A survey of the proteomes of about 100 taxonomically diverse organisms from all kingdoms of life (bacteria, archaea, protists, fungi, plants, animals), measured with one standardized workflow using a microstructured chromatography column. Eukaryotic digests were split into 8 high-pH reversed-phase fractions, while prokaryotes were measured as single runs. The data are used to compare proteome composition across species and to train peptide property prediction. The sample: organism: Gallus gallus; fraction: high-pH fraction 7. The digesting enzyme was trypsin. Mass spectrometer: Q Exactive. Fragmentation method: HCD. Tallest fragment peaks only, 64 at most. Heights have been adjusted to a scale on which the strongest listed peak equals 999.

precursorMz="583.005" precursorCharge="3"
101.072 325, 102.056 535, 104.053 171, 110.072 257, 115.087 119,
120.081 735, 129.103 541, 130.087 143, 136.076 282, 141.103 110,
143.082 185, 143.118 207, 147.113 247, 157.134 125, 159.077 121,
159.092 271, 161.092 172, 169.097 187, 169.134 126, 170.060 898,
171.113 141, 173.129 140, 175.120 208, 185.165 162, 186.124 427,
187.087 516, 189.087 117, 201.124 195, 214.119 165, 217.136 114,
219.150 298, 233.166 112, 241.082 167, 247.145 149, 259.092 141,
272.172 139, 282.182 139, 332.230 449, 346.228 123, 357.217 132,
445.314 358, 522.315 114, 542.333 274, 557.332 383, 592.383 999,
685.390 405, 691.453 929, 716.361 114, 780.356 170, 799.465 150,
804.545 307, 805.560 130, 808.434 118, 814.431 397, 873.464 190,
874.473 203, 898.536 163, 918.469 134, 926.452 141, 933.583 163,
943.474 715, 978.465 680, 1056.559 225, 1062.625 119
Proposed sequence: KVESLQEEIVFLK(cam)K [probable]
Chemical formula: C80H135N19O24 | Monoisotopic mass: 1745.9927 Da | Precursor neutral mass: 1745.993 Da
Annotated peaks: y(4) 592.38, y(5) 691.45, F immonium 120.08, b(8) 943.47, y(1)-H2O 129.10, E immonium 102.06, y(2) 332.23, b(6) 685.39, b(7) 814.43, b(5) 557.33, y(3) 445.31, Q immonium 101.07, y(6) 804.55, internal VF-CO 219.15, y(1) 147.11, b(9) 1056.56, internal SL 201.12, internal EE-H2O 241.08, y(7) 933.58, internal VF 247.15, y(1)-NH3 130.09, internal EE 259.09, b(8)-NH3 926.45, internal SL-CO 173.13, b(3) 357.22, y(5)(2+) 346.23, y(8) 1062.63